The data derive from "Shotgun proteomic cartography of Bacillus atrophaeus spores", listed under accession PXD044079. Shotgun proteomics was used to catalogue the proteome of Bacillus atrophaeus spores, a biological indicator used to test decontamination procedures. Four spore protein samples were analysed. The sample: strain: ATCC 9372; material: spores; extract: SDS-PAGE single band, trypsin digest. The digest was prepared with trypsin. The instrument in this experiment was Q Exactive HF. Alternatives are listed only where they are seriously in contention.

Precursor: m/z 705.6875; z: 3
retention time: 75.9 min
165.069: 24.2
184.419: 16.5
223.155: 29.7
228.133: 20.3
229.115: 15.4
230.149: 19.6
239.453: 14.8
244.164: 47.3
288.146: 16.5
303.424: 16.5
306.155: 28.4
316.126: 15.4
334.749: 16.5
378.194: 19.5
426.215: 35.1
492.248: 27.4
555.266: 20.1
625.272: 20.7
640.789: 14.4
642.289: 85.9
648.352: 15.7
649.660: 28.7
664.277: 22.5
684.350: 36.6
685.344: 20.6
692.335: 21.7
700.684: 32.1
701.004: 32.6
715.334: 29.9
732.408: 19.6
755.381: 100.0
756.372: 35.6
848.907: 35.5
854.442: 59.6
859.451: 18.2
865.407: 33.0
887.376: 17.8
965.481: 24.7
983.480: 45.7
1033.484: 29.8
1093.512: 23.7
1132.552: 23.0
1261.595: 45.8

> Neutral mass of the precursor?
From (m/z − 1.00728) × 3 we get 2114.041 Da.

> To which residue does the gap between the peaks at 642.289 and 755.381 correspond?
The spacing of 113.092 matches leucine or isoleucine (L/I), whose residue mass is 113.084.

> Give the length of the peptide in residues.
20 residues long.

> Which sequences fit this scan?
APHILEAGEDVEVLSEHGGR [very strong]

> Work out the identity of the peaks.
229.115 is internal VE | 288.146 is b_3-H2O | 306.155 is b_3 | 378.194 is y_7++ | 426.215 is y_4 | 492.248 is y_9++ | 555.266 is y_5 | 625.272 is y_6-NH3 | 642.289 is y_6 | 692.335 is y_13++ | 732.408 is b_7 | 755.381 is y_7 | 848.907 is y_16++ | 854.442 is y_8 | 965.481 is y_9-H2O | 983.480 is y_9 | 1033.484 is b_10 | 1132.552 is b_11 | 1261.595 is b_12

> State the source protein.
Pyridoxal 5'-phosphate synthase subunit PdxT (pdxT, A0ABN3ZGK7), residues 136 to 155.